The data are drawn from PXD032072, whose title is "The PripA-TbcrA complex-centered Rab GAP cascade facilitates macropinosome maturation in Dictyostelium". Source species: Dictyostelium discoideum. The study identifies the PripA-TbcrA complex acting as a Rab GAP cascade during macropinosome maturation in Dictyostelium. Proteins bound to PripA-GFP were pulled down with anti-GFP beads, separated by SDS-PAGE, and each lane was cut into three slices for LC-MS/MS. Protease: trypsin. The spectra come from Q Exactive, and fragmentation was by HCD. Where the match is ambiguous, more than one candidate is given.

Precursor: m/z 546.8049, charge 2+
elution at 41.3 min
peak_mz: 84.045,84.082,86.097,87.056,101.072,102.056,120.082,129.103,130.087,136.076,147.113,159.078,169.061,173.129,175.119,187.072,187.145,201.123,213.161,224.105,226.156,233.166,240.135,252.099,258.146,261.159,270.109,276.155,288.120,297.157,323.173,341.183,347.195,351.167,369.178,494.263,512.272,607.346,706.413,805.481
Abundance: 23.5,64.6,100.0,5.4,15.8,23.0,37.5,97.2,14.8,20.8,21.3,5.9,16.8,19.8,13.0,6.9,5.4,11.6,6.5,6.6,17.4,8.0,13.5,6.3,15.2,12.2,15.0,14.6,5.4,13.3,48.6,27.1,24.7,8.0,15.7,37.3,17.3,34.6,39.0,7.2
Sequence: EGTVVLFAEK (confident)
Mods: none; Formula: C50H81N11O16; Theoretical neutral mass: 1091.5863 Da; Precursor error: +8.2 ppm; Intensity explained: 76%; Cleavages seen: 8 of 9; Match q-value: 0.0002; Protein's organism: Dictyostelium discoideum; Neutral mass: 1091.595 Da; Order taken from the database: E1-G2
Explained peaks: imm. E-H2O 84.05, imm. K-NH3 84.08, imm. L/I 86.10, a1 102.06, imm. F 120.08, y1-H2O 129.10, y1-NH3 130.09, y1 147.11, a2 159.08, b2-H2O 169.06, TV-CO internal 173.13, b2 187.07, TV internal 201.12, VL internal 213.16, LF-CO internal 233.17, y2-H2O 258.15, LF internal 261.16, b3-H2O 270.11, y2 276.16, b3 288.12, y3 347.20, b4-H2O 369.18, y4 494.26, y5 607.35, y6 706.41, y7 805.48